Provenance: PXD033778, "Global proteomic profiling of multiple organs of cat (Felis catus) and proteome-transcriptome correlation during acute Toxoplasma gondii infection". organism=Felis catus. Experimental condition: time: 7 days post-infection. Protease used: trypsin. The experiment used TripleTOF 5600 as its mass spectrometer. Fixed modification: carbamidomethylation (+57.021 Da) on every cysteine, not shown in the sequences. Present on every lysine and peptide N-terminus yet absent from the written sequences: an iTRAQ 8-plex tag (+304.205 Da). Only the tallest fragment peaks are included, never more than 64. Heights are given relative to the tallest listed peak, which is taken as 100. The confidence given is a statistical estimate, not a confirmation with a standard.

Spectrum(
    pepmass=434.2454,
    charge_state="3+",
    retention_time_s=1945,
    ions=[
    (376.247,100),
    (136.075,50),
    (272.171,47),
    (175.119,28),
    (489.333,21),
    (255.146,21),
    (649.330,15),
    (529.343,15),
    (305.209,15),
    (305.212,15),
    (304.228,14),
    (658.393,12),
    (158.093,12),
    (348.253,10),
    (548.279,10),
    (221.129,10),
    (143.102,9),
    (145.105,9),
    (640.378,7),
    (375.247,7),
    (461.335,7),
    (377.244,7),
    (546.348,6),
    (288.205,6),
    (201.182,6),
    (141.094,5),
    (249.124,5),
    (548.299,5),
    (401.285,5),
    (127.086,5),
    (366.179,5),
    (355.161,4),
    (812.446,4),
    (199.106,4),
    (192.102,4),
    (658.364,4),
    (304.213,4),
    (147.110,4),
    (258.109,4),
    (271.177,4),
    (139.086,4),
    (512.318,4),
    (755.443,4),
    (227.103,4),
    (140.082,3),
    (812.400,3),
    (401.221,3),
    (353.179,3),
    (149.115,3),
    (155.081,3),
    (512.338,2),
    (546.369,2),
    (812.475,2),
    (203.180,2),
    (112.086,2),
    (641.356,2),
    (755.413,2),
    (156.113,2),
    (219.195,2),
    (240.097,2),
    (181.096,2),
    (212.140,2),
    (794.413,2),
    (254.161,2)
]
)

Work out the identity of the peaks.
376.247 [b1]; 136.075 [imm(Y)]; 272.171 [y2]; 175.119 [y1]; 489.333 [b2]; 255.146 [y2-NH3]; 649.330 [y5]; 305.212 [whole tag]; 158.093 [y1-NH3]; 348.253 [a1]; 548.279 [y4]; 221.129 [internal-TF-CO]; 461.335 [a2]; 249.124 [internal-TF]; 199.106 [internal-EP-CO]; 192.102 [y3-H2O++]; 227.103 [internal-EP]; 812.400 [y6]; 401.221 [y3]; 112.086 [imm(R-NH3)]; 254.161 [y2-H2O]

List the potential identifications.
ALYTFEPR
Confidence: 99%
Close rivals: none found